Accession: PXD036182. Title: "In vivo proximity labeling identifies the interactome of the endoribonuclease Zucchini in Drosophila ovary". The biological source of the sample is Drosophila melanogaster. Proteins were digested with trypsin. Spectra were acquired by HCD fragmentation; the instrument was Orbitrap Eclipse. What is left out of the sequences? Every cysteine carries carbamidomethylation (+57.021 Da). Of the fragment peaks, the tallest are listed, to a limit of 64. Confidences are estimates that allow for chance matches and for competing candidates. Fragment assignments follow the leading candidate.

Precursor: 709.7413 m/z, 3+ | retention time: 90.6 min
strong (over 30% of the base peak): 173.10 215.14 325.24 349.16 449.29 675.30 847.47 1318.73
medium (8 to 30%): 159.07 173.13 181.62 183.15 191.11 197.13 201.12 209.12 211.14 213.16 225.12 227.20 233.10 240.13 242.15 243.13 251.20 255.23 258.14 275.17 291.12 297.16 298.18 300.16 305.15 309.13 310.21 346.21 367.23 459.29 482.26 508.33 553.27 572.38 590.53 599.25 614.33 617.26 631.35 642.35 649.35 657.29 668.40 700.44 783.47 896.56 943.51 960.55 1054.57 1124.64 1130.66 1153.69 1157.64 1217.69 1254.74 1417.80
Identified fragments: 201.12 -> y2-NH3, 215.14 -> a2, 225.12 -> b2-H2O, 242.15 -> int(LAG), 243.13 -> b2, 258.14 -> y3-NH3, 275.17 -> y3, 298.18 -> int(ISP), 300.16 -> b3, 310.21 -> int(PIV), 346.21 -> y4, 459.29 -> y5, 482.26 -> b5-H2O, 572.38 -> y6, 700.44 -> y7, 783.47 -> y8-CH4SO, 847.47 -> y8, 896.56 -> y9-CH4SO, 943.51 -> y9-NH3, 960.55 -> y9, 1054.57 -> b11, 1130.66 -> y11, 1153.69 -> y12-CH4SO, 1217.69 -> y12, 1254.74 -> y13-CH4SO, 1318.73 -> y13, 1417.80 -> y14
Candidate: ELGISPIVTSGLIM[Oxidation]QLLAGAK
Chance of being right: 99%
Matched intensity: 41%; Bond coverage: 14 of 20; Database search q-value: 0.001; Neutral mass: 2126.202 Da; Cleavage: one end was not made by the enzyme; Order not fixed by the main ion series: E1-L2, I4-I7, G19-K21